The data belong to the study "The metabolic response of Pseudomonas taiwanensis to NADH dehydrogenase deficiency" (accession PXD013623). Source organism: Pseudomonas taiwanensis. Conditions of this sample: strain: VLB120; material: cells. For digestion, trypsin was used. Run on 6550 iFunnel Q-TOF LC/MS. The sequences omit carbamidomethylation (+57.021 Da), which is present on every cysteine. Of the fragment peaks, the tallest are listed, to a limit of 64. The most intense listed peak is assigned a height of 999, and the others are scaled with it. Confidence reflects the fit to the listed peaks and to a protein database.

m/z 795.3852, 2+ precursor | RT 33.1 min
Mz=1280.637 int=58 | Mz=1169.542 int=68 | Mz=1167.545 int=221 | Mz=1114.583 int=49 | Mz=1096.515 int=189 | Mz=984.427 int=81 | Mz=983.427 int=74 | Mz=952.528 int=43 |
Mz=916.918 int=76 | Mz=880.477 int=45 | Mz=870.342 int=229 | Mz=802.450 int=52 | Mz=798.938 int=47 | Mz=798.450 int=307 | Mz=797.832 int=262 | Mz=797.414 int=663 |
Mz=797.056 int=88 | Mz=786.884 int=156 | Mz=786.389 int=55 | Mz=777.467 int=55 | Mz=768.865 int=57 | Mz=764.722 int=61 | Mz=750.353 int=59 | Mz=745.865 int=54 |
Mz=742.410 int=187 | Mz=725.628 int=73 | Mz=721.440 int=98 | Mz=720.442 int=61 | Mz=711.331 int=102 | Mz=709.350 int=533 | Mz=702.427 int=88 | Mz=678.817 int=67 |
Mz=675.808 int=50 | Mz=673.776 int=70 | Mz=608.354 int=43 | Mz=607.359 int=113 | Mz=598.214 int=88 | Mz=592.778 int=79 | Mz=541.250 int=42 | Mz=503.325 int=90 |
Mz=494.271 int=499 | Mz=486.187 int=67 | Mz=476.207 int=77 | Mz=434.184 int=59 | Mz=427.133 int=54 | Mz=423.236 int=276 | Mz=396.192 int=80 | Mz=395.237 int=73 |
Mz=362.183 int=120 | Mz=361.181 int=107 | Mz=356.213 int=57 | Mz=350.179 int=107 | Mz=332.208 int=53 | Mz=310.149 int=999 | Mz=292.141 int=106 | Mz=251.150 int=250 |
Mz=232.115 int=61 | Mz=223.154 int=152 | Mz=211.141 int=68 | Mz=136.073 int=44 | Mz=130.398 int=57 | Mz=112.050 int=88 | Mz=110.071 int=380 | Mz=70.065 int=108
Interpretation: TAHIALLCYADGER
Match confidence: 0.99
Runners-up: none close
Chemical formula: C68H108N20O22S
Mass error: -6.9 ppm
Matched intensity: 55%
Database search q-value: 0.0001
Protein: Large ribosomal subunit protein uL2 (rplB, A0A7L9GI66)
Position in protein: 89-102
Organism: Pseudomonas taiwanensis
Order taken from the database: T1-A2, Y9-A10, G12-R14
Interpreted peaks:
Mz=1280.637 int=58 ann=y11 | Mz=1169.542 int=68 ann=? | Mz=1167.545 int=221 ann=y10 | Mz=1114.583 int=49 ann=b10 | Mz=1096.515 int=189 ann=y9 | Mz=984.427 int=81 ann=y8+i | Mz=983.427 int=74 ann=y8 | Mz=952.528 int=43 ann=? |
Mz=916.918 int=76 ann=? | Mz=880.477 int=45 ann=b8 | Mz=870.342 int=229 ann=y7 | Mz=802.450 int=52 ann=? | Mz=798.938 int=47 ann=? | Mz=798.450 int=307 ann=? | Mz=797.832 int=262 ann=? | Mz=797.414 int=663 ann=? |
Mz=797.056 int=88 ann=? | Mz=786.884 int=156 ann=precursor-17^2 | Mz=786.389 int=55 ann=precursor-18^2 | Mz=777.467 int=55 ann=? | Mz=768.865 int=57 ann=? | Mz=764.722 int=61 ann=? | Mz=750.353 int=59 ann=? | Mz=745.865 int=54 ann=? |
Mz=742.410 int=187 ann=? | Mz=725.628 int=73 ann=? | Mz=721.440 int=98 ann=? | Mz=720.442 int=61 ann=b7 | Mz=711.331 int=102 ann=? | Mz=709.350 int=533 ann=y12^2 | Mz=702.427 int=88 ann=b7-18 | Mz=678.817 int=67 ann=? |
Mz=675.808 int=50 ann=? | Mz=673.776 int=70 ann=? | Mz=608.354 int=43 ann=? | Mz=607.359 int=113 ann=b6 | Mz=598.214 int=88 ann=? | Mz=592.778 int=79 ann=? | Mz=541.250 int=42 ann=? | Mz=503.325 int=90 ann=? |
Mz=494.271 int=499 ann=b5 | Mz=486.187 int=67 ann=? | Mz=476.207 int=77 ann=y4 | Mz=434.184 int=59 ann=? | Mz=427.133 int=54 ann=? | Mz=423.236 int=276 ann=b4 | Mz=396.192 int=80 ann=? | Mz=395.237 int=73 ann=? |
Mz=362.183 int=120 ann=? | Mz=361.181 int=107 ann=y3 | Mz=356.213 int=57 ann=? | Mz=350.179 int=107 ann=? | Mz=332.208 int=53 ann=? | Mz=310.149 int=999 ann=b3 | Mz=292.141 int=106 ann=b3-18 | Mz=251.150 int=250 ann=int. HI |
Mz=232.115 int=61 ann=? | Mz=223.154 int=152 ann=int. HI-28 | Mz=211.141 int=68 ann=? | Mz=136.073 int=44 ann=? | Mz=130.398 int=57 ann=? | Mz=112.050 int=88 ann=? | Mz=110.071 int=380 ann=immonium H | Mz=70.065 int=108 ann=?